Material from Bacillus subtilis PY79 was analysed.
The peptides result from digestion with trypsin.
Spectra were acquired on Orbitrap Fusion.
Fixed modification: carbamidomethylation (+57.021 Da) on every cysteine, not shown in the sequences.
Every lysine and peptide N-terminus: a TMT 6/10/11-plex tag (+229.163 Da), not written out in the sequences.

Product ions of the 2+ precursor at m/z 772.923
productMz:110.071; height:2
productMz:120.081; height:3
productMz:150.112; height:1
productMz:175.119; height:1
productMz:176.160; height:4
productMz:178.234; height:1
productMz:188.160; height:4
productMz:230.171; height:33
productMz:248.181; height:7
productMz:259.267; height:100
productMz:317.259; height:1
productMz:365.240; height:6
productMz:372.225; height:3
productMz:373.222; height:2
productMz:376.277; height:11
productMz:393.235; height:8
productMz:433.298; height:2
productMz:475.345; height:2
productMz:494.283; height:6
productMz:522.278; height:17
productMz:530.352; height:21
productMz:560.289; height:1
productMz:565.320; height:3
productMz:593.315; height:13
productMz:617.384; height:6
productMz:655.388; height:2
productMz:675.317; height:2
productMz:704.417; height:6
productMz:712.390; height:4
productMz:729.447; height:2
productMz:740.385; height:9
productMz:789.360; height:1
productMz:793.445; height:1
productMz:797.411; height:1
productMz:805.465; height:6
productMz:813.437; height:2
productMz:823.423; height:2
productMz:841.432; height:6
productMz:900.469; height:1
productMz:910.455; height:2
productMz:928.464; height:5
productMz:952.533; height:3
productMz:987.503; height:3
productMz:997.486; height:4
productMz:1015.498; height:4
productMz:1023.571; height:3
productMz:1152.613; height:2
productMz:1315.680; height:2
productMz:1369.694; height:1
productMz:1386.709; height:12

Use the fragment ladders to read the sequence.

In neutral form, the 2+ precursor at m/z 772.923 has a mass of 1543.831 Da.

The y ladder begins at 19.018 (water plus a proton) and is read from the C-terminus:
y1 376.277: +357.259 = K(+229.16)
y2 433.298: +57.021 = G
y3 530.352: +97.054 = P
y4 617.384: +87.032 = S
y5 704.417: +87.033 = S
y6 805.465: +101.048 = T
y7 952.533: +147.068 = F
y8 1023.571: +71.038 = A
y9 1152.613: +129.042 = E
Interval from the last y ion to the full peptide (MH+): 392.23 = Y with the terminal +229.16

Beginning at a proton (1.007), read the b ions from the N-terminus:
b1 393.235: +392.228 = Y with the terminal +229.16
b2 522.278: +129.043 = E
b3 593.315: +71.037 = A
b4 740.385: +147.070 = F
b5 841.432: +101.047 = T
b6 928.464: +87.032 = S
b7 1015.498: +87.034 = S
Subtracting water and the last b ion from MH+: 511.33 = an open gap

With a calculated mass of 1543.829 Da, YEAFTSSPGK is the matched peptide.

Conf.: very high
Ions assigned: [(120.081, "imm F"), (230.171, "whole tag"), (365.240, "a1"), (376.277, "y1"), (393.235, "b1"), (433.298, "y2"), (494.283, "a2"), (522.278, "b2"), (530.352, "y3"), (565.320, "a3"), (593.315, "b3"), (617.384, "y4"), (704.417, "y5"), (712.390, "a4"), (740.385, "b4"), (805.465, "y6"), (813.437, "a5"), (823.423, "b5-18"), (841.432, "b5"), (900.469, "a6"), (910.455, "b6-18"), (928.464, "b6"), (952.533, "y7"), (987.503, "a7"), (997.486, "b7-18"), (1015.498, "b7"), (1023.571, "y8"), (1152.613, "y9")]